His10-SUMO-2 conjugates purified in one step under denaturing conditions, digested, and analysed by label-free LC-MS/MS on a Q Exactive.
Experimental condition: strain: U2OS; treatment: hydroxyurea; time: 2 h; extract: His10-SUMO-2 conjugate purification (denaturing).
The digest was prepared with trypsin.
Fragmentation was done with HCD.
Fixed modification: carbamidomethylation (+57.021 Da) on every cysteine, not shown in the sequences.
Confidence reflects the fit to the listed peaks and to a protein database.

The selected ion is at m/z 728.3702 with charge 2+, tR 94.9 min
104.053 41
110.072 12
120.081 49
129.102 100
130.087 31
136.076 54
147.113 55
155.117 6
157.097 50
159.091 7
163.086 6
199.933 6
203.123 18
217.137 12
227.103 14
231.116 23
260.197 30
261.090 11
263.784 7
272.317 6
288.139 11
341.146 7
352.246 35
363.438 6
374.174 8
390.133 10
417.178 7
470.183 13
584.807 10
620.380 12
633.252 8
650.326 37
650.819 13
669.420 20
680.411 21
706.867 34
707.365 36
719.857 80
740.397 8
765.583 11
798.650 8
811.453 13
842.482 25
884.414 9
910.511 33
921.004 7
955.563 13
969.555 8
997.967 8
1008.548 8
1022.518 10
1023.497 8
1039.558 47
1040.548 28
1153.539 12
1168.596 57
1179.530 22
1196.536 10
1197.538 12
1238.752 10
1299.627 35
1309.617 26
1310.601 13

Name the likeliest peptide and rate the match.
1. [+43.0058]-IMEEVMRTYLK, probability 99%

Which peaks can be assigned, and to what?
{"a1": 129.102, "precursor-NH3 2+": 719.857, "y9": 1168.596, "y1": 147.113, "imm Y": 136.076, "b1": 157.097, "y8": 1039.558, "imm M": 104.053, "y10 2+": 650.326, "y10": 1299.627, "y7": 910.511, "y1-NH3": 130.087, "y2": 260.197, "b10": 1309.617, "internal-VM": 231.116, "b9-NH3": 1179.530, "y5": 680.411, "internal-VM-CO": 203.123, "y6": 811.453, "b9 M+1": 1197.538, "b2": 288.139, "internal-ME": 261.090, "y9 2+": 584.807, "internal-MEE": 390.133, "y8-NH3": 1022.518, "b9": 1196.536, "b3": 417.178}

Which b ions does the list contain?
b1, b2, b3, b9 and b10.

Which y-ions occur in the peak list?
y1, y2, y5, y6, y7, y8, y9 and y10.

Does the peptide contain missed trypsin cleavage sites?
1 missed, following R7.